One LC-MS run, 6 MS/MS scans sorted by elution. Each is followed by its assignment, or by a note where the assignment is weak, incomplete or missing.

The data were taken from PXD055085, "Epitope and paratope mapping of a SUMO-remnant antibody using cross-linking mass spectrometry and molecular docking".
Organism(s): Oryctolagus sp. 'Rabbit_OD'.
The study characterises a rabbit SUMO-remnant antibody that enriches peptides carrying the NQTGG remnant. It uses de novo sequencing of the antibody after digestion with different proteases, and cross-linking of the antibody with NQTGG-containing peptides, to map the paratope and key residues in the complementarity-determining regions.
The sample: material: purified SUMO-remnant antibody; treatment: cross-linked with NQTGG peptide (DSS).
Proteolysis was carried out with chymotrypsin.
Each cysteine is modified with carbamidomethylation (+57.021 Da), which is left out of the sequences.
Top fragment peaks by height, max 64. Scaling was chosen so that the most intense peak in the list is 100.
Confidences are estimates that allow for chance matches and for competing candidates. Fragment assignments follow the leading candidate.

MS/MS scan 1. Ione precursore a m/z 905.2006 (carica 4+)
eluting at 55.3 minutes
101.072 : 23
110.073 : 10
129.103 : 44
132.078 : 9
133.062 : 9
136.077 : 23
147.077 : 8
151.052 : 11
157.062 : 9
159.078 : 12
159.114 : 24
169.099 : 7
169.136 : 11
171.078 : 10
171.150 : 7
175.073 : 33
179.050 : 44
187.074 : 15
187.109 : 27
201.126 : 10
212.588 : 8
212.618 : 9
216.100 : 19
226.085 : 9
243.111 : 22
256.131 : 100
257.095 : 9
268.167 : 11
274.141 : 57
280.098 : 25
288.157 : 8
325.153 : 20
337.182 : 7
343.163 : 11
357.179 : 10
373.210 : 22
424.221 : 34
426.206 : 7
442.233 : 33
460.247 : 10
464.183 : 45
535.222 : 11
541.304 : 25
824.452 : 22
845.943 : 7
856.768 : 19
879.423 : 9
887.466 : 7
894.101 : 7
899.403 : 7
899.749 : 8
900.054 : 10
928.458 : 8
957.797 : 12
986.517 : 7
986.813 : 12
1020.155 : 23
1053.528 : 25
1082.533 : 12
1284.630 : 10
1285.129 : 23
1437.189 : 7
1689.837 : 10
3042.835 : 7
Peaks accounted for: 179.050 (y(1) +C), 280.098 (y(2) +T), 464.183 (y(4) +PS), 535.222 (y(5) +A), 1689.837 (y(16)), 1284.630 (y(24)(2+)), 856.768 (y(24)(3+)), 928.458 (y(26)(3+) +SQ), 1020.155 (y(29)(3+) +TSS), 175.073 (b(2) +SS), 274.141 (b(3) +V), 373.210 (b(4) +V), 460.247 (b(5) +S), 157.062 (b(2)-H2O), 256.131 (b(3)-H2O), 442.233 (b(5)-H2O), 541.304 (b(6)-H2O), 147.077 (a(2)), 159.114 (SV-CO internal), 169.099 (PA internal), 187.109 (SV internal), 201.126 (VT internal), 216.100 (SQ internal), 268.167 (VAP internal), 288.157 (SVT internal), 357.179 (APST internal), 101.072 (Q immonium), 110.073 (H immonium), 1285.129 (y(24)(2+) 13C)
Ranking:
1. SSVVSVTSSSQPVTCNVAHPATNTKVDKTVAPSTC selected as M+1 | 85%
Theoretical neutral mass: 3615.7509 Da
Cleavages seen: 12 of 34

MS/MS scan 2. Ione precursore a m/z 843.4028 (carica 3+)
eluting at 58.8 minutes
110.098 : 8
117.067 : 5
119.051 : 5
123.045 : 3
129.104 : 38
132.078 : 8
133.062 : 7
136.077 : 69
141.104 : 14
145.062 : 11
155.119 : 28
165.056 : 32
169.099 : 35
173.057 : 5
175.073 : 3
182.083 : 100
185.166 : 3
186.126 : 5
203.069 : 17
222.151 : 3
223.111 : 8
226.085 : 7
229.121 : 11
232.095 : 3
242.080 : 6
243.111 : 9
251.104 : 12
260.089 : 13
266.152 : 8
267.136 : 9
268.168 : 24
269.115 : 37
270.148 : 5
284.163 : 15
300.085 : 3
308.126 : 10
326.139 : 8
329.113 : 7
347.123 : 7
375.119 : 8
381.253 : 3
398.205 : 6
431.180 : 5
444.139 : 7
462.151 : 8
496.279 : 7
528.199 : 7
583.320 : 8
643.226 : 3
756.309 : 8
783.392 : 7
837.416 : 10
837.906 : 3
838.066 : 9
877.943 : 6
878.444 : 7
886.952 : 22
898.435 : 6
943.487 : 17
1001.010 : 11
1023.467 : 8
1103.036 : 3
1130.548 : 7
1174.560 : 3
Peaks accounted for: 182.083 (y(1) +Y), 269.115 (y(2) +S), 326.139 (y(3) +G), 528.199 (y(5) +SD), 643.226 (y(6) +D), 756.309 (y(7) +L), 1023.467 (y(10) +PAV), 284.163 (b(2) +[Delta:H(2)C(2)]-EK), 398.205 (b(3) +N), 583.320 (b(5) +GK), 898.435 (b(8) +AED), 837.416 (b(15)(2+)), 886.952 (b(16)(2+) +V), 943.487 (b(17)(2+) +L), 1001.010 (b(18)(2+) +D), 1130.548 (b(21)(2+) +SDG), 251.104 (y(2)-H2O), 308.126 (y(3)-H2O), 266.152 (b(2)-H2O), 267.136 (b(2)-NH3), 877.943 (b(16)-H2O(2+)), 878.444 (b(16)-NH3(2+)), 117.067 (GS-CO internal), 141.104 (PA-CO internal), 145.062 (GS internal), 169.099 (PA internal), 173.057 (DG internal), 175.073 (DS-CO internal), 186.126 (GK internal), 203.069 (DS internal), 229.121 (LD internal), 242.080 (SDG-H2O internal), 260.089 (SDG internal), 268.168 (PAV internal), 270.148 (TPA internal), 347.123 (SDGS internal), 375.119 (DSDG internal), 381.253 (PAVL internal), 431.180 (LDSD internal), 496.279 (PAVLD internal), 136.077 (Y immonium)
Ranking:
1. [Delta:H(2)C(2)]-EKNGKAEDNYKTTPAVLDSDGSY | 85%
Theoretical neutral mass: 2527.1714 Da
Error: +6.0 ppm
Cleavages seen: 12 of 22

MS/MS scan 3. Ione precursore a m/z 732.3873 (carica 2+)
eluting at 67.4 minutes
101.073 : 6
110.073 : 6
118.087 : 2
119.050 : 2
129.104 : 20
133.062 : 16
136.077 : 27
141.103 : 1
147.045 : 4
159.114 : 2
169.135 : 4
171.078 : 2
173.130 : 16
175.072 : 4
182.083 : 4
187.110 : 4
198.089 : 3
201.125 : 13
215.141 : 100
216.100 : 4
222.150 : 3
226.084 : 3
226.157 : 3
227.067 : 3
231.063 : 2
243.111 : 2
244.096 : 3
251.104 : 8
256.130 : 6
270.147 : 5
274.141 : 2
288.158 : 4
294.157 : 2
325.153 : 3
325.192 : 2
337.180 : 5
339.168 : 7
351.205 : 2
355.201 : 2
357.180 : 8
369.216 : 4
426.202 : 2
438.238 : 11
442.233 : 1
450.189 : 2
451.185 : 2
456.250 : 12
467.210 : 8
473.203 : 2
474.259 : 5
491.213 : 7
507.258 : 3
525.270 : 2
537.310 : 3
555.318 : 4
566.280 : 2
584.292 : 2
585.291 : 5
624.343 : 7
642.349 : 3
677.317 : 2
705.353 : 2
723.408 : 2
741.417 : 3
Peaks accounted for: 118.087 (y(1) +V), 215.141 (y(2) +P), 705.353 (y(7)), 201.125 (b(2) +SL), 288.158 (b(3) +S), 474.259 (b(5) +SV), 325.192 (y(3)-H2O), 270.147 (b(3)-H2O), 357.180 (b(4)-H2O), 456.250 (b(5)-H2O), 555.318 (b(6)-H2O), 642.349 (b(7)-H2O), 741.417 (b(8)-H2O), 173.130 (a(2)), 159.114 (SV-CO internal), 175.072 (SS internal), 187.110 (SV internal), 198.089 (SQ-H2O internal), 216.100 (SQ internal), 256.130 (SSV-H2O internal), 274.141 (SSV internal), 101.073 (Q immonium)
Ranking:
1. SLSSVVSVTSSSQPV | 90%
Theoretical neutral mass: 1462.7515 Da
Error: +5.8 ppm
Cleavages seen: 6 of 14

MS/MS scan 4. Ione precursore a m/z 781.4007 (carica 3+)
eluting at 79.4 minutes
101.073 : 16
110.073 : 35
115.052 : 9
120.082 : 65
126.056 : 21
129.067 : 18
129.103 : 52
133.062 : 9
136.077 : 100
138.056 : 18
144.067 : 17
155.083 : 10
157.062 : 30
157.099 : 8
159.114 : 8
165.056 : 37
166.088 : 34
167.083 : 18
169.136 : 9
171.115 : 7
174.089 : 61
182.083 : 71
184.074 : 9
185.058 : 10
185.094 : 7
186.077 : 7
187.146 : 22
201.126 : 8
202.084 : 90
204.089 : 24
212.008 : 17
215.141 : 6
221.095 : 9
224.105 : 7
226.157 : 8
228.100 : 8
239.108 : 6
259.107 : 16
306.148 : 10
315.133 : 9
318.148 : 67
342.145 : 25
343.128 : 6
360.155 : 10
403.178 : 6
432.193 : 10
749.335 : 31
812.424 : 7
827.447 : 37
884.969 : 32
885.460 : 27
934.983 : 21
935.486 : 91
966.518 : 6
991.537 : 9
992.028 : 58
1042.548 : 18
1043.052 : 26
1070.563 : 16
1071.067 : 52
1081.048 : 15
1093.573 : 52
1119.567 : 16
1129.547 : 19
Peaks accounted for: 182.083 (y(1) +Y), 1093.573 (y(10)), 827.447 (y(15)(2+)), 884.969 (y(16)(2+) +N[Deamidated]), 935.486 (y(17)(2+) +T), 992.028 (y(18)(2+) +L), 1042.548 (y(19)(2+) +T), 1071.067 (y(20)(2+) +G), 202.084 (b(2) +NS), 259.107 (b(3) +G), 360.155 (b(4) +T), 184.074 (b(2)-H2O), 185.058 (b(2)-NH3), 342.145 (b(4)-H2O), 343.128 (b(4)-NH3), 174.089 (a(2)), 129.103 (GV-CO internal), 157.099 (GV internal), 167.083 (PS-H2O internal), 171.115 (GL internal), 185.094 (PS internal), 187.146 (TL-CO internal), 215.141 (TL internal), 101.073 (Q immonium), 120.082 (F immonium), 136.077 (Y immonium), 1043.052 (y(19)(2+) 13C)
Ranking:
1. NSGTLTN[Deamidated]GVRTFPSVRQSSGLY | 90%
Theoretical neutral mass: 2341.1662 Da
Error: +6.0 ppm
Cleavages seen: 8 of 21

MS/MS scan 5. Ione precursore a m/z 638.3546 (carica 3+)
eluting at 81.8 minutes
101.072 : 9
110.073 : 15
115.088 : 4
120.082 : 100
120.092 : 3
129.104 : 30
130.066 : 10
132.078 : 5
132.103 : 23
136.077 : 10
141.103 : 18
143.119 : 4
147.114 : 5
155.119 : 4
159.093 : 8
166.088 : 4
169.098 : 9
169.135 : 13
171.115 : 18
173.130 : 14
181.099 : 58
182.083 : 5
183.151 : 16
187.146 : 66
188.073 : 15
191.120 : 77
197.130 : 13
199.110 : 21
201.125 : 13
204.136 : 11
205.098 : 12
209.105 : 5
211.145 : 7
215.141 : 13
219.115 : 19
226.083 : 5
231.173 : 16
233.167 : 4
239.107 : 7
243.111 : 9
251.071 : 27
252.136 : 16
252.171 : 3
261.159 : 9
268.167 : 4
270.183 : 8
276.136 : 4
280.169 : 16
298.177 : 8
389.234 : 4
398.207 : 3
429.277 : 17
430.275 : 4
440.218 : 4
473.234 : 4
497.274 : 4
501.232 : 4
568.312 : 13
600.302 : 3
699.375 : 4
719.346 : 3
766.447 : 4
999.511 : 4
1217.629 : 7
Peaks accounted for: 132.103 (y(1) +L), 231.173 (y(2) +V), 429.277 (y(4) +PT), 219.115 (b(2) +AF), 276.136 (b(3) +G), 719.346 (b(8)), 1217.629 (b(13)), 191.120 (a(2)), 268.167 (PVA internal), 280.169 (PTV-H2O internal), 298.177 (PTV internal), 398.207 (KGDP internal), 120.082 (F immonium)
Ranking:
1. AFGGGTEVVVKGDPVAPTVL | 90%
Theoretical neutral mass: 1912.0306 Da
Error: +5.9 ppm
Cleavages seen: 7 of 19

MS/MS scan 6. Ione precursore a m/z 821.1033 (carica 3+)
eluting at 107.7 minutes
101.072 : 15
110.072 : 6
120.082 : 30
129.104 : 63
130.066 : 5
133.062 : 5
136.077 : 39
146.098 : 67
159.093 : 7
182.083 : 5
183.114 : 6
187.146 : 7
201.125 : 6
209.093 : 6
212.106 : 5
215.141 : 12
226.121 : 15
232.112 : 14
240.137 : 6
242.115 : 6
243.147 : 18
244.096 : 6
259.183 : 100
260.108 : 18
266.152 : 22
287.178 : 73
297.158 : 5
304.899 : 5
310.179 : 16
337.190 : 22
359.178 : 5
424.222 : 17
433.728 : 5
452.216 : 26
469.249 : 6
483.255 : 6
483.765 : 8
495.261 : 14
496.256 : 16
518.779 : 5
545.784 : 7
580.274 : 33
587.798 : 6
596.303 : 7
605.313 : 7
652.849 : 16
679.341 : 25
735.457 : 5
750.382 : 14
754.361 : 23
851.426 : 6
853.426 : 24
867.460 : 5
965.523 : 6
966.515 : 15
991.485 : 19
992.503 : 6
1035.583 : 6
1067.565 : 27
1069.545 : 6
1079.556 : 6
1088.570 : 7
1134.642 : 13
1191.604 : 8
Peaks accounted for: 182.083 (y(1) +Y), 310.179 (y(2) +K), 424.222 (y(3) +N), 495.261 (y(4) +A), 754.361 (y(6) +CV), 853.426 (y(7) +V), 966.515 (y(8) +I), 483.765 (y(8)(2+)), 1067.565 (y(9) +T), 287.178 (b(2) +[Delta:H(2)C(2)]-IF), 965.523 (b(9)), 1079.556 (y(21)-NH3(2+)), 259.183 (a(2)), 240.137 (PAA internal), 266.152 (PPA internal), 337.190 (PPAA internal), 359.178 (VCV internal), 452.216 (PPAAD internal), 580.274 (PPAADQ internal), 101.072 (Q immonium), 120.082 (F immonium), 136.077 (Y immonium)
Ranking:
1. [Delta:H(2)C(2)]-IFPPAADQVATGTVTIVCVANKY | 35%